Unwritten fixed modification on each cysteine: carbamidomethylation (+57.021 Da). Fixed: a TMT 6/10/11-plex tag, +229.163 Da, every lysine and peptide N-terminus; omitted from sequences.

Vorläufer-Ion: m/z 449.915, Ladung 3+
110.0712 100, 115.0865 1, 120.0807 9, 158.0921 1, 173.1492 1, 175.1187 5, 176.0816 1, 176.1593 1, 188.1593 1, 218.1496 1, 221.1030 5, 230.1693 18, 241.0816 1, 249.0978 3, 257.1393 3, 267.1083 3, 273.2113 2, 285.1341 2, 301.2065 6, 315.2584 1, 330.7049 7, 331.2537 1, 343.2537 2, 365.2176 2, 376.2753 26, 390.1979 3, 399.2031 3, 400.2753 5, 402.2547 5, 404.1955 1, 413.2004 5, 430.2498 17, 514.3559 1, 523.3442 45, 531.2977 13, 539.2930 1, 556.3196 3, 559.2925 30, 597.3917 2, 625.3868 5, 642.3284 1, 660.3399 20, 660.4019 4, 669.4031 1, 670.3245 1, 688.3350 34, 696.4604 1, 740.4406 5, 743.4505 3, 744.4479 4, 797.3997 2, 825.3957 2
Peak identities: 376.2753 y1 +K; 523.3442 y2 +F; 660.4019 y3 +H; 330.7049 y3 2+; 301.2065 b1 +A; 430.2498 b2 +E; 559.2925 b3 +E; 688.3350 b4 +E; 825.3957 b5 +H; 413.2004 b5 2+; 670.3245 b4-H2O; 404.1955 b5-H2O 2+; 273.2113 a1; 402.2547 a2; 531.2977 a3; 660.3399 a4; 797.3997 a5; 249.0978 internal EH-H2O; 257.1393 internal HF-CO; 267.1083 internal EH; 285.1341 internal HF; 110.0712 imm H; 120.0807 imm F; 230.1693 cleaved tag
ID: AEEEHFK (confidence 0.99)
Elemental formula: C55[13C]8H96N12[15N]2O18
Monoisotopic mass: 1346.7236 Da
Backbone bonds with an ion: 6 of 6
Protein match: Cuticular protein 67B (Cpr67B, Q9VSY0)
Stretches of unproven order: none

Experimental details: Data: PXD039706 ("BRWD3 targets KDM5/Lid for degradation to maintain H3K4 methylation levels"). Sample source (organism): Drosophila melanogaster. Experimental condition: material: embryos; time: 18-24 h after egg laying; extract: anti-HA immunoprecipitation; mixed conditions: BRWD3-HA IP and Oregon-R control IP, 3 replicates each. Proteins were subjected to digestion with trypsin. The instrument was Orbitrap Fusion, and the fragmentation method was HCD.